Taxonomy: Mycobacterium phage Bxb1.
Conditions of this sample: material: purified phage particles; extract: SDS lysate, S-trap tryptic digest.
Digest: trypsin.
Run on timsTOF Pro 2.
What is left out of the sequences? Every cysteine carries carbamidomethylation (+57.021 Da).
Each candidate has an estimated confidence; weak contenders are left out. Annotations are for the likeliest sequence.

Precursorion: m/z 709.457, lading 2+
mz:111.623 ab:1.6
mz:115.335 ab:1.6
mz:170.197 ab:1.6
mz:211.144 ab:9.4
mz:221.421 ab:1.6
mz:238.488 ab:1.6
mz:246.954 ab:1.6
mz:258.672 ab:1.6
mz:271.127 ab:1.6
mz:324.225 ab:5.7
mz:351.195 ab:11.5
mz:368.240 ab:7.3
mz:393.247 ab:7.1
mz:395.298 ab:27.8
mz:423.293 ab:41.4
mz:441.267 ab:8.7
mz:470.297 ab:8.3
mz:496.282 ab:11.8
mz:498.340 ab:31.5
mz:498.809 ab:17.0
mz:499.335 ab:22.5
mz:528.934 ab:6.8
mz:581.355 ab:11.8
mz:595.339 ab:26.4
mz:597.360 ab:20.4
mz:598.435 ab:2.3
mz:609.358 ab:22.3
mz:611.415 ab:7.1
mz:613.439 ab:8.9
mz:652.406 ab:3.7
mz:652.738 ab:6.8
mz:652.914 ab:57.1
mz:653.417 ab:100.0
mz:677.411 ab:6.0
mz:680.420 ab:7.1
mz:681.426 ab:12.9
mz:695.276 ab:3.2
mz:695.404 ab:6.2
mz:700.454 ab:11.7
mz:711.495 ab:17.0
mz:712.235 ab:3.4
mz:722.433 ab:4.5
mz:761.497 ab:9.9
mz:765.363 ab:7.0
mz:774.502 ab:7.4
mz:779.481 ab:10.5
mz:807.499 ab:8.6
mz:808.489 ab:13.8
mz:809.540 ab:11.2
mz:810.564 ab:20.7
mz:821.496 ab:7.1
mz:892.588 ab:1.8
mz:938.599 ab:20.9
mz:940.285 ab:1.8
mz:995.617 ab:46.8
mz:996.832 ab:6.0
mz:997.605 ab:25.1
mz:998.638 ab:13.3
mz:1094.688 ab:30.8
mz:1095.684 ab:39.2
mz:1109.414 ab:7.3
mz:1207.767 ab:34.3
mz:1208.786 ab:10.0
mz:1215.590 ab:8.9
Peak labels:
| m/z | ion |
|---|---|
| 498.340 | y4 |
| 611.415 | y5 +L |
| 809.540 | y7 +VV |
| 938.599 | y8 +E |
| 995.617 | y9 +G |
| 1094.688 | y10 +V |
| 1207.767 | y11 +I |
| 652.914 | y12 2+ +P |
| 211.144 | b2 +LP |
| 324.225 | b3 +I |
| 423.293 | b4 +V |
| 609.358 | b6 +GE |
| 807.499 | b8 +VV |
| 395.298 | a4 |
| 700.454 | prec-H2O 2+ |
| 441.267 | internal-EVVL |
| 595.339 | internal-PIVGEV |
| 1095.684 | y10 isotope |
Putative peptide: LPIVGEVVLPILR
Probability correct: 99%
Other contenders: n/a
Modifications: none | Monoisotopic mass: 1416.9068 Da | Share of listed intensity explained: 48% | Bond coverage: 8 of 12 | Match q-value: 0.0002 | Source protein: Tail terminator (18, Q9B0A3) | Residues the ladder does not order: P10-R13